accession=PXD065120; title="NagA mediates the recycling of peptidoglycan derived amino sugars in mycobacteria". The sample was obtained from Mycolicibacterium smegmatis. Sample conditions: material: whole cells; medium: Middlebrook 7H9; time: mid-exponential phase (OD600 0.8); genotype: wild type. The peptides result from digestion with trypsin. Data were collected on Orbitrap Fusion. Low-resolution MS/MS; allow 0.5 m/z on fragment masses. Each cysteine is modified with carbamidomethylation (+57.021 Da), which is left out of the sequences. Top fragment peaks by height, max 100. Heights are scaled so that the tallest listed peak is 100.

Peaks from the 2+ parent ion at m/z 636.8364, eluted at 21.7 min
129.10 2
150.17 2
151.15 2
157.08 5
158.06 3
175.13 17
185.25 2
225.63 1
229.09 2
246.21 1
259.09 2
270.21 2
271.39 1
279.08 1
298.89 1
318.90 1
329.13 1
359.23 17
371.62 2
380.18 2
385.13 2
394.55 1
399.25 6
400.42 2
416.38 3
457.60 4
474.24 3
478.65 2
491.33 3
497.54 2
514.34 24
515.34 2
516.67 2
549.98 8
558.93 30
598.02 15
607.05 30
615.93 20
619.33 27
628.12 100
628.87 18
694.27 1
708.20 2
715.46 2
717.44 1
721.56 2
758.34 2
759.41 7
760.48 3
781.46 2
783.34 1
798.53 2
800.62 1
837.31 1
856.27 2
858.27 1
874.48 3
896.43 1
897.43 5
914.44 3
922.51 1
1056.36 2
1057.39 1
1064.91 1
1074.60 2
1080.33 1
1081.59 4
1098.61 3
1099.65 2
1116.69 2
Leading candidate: RLEDERDIAR (confidence 0.99)
Formula: C51H89N19O19; Error: +0.0 ppm; Explained intensity: 56%; Order not shown by the fragments: L2-E3, E5-R6, I8-A9
Fragment ions:
ion	m/z
a1	129.10
y1-H2O	157.08
y1	175.13
y2-NH3	229.09
y3	359.23
b3	399.25
y4	474.24
b4	514.34
b4 isotope	515.34
b9 2+ or y9-H2O 2+	549.98
y9 2+	558.93
prec-H2O 2+	628.12
y6	759.41
y6 isotope	760.48
y7	874.48
b7-NH3	897.43
b7	914.44
b9-NH3	1081.59
y9	1116.69